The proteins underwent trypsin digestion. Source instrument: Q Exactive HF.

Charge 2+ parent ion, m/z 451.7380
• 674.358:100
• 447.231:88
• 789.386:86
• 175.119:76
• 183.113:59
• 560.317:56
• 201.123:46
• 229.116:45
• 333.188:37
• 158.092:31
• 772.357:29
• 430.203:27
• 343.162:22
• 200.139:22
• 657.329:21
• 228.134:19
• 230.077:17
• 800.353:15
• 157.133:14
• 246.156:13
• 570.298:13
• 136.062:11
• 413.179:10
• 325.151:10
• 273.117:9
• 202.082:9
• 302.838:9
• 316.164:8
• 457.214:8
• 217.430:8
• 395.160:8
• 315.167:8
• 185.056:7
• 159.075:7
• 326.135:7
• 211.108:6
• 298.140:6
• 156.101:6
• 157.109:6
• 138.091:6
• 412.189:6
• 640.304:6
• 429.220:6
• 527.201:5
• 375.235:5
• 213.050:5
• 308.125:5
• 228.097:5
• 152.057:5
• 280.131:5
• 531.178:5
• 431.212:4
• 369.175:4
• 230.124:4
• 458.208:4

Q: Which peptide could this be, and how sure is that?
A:
1) LDNLNSAR | near certain, 99%

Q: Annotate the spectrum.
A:
mz,ion
157.11,y1-H2O+
158.09,y1-NH3+
159.08,int(SA)
175.12,y1+
200.14,int(NL-CO)
201.12,a2+
202.08,int(NS)
211.11,b2-H2O+
228.13,int(NL)
229.12,b2+
230.08,int(DN)
246.16,y2+
273.12,int(NSA)
315.17,a3+
316.16,y3-NH3+
325.15,b3-H2O+
326.14,b3-NH3+
333.19,y3+
343.16,b3+
429.22,y4-H2O+
430.20,y4-NH3+
447.23,y4+
560.32,y5+
657.33,b6+
674.36,y6+
772.36,y7-NH3+
789.39,y7+